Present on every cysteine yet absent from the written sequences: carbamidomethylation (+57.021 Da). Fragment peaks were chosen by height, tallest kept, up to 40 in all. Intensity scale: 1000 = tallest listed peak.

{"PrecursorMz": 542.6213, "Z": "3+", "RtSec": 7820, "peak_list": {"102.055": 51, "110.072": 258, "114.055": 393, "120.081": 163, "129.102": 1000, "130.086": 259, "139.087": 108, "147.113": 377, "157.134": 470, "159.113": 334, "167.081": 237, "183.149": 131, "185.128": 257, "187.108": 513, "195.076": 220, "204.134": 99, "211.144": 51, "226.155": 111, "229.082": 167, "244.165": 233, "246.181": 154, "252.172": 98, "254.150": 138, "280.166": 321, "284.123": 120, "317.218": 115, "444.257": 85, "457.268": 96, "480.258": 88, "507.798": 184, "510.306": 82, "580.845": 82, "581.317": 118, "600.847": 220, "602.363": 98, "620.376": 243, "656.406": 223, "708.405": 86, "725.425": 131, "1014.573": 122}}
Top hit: IAIS(ph)PLKS(ph)PNKAVK, confident, 99%
Mods: phosphorylation on S4 and phosphorylation on S8
Theoretical neutral mass: 1624.8355 Da
Precursor error: +4.1 ppm
Intensity explained: 43%
Cleavages seen: 6 of 13
Measured neutral mass: 1624.842 Da
Stretches of unproven order: I1-A2, I3-S4, P5-S8, P9-K11
Peak assignments:
129.102	y1-H2O+
130.086	y1-NH3+
147.113	y1+
157.134	a2+
159.113	y3++
185.128	b2+
246.181	y2+
317.218	y3+
510.306	int(PNKAV)
581.317	y10++
656.406	y6+
725.425	y7-H3PO4+

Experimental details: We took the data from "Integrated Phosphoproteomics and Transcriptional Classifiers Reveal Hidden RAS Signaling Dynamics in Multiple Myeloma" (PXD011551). Material from Homo sapiens was analysed. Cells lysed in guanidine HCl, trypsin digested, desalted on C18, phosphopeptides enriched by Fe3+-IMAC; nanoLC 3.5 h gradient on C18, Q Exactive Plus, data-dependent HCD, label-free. The sample: health: multiple myeloma; strain: MM.1S; extract: phosphopeptide enrichment (Fe3+-IMAC). The protease used was trypsin. For these measurements the instrument was Q Exactive Plus and fragmentation was done by HCD.